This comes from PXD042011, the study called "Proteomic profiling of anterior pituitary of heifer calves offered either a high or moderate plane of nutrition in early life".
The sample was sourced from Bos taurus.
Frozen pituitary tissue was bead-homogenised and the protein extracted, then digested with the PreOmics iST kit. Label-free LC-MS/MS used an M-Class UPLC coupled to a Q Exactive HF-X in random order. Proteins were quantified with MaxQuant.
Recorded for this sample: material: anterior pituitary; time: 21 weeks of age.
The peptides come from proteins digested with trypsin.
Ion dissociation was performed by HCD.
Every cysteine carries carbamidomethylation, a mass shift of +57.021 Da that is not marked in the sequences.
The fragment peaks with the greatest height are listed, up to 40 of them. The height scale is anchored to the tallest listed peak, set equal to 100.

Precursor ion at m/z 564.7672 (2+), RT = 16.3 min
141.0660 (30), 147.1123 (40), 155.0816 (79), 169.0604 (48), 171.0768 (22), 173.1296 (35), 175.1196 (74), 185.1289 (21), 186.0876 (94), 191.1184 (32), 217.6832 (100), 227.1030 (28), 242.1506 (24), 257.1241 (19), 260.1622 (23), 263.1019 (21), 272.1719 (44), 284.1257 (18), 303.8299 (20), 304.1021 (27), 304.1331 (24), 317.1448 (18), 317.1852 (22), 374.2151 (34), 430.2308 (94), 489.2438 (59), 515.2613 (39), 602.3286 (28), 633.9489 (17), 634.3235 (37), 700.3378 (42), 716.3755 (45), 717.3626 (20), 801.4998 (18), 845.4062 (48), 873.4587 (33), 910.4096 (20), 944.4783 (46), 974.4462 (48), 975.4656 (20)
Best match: GPEENLDQAR
Probability correct: 99%
Mods: none; Elemental formula: C45H73N15O19; Error: -0.8 ppm; Matched intensity: 29%; Taxon: Bos taurus; Neutral mass: 1127.520 Da; Order not shown by the fragments: G1-P2, Q8-A9
Ion assignments: 155.0816: b2, 175.1196: y1, 284.1257: b3, 374.2151: y3, 489.2438: y4, 602.3286: y5, 716.3755: y6, 845.4062: y7, 974.4462: y8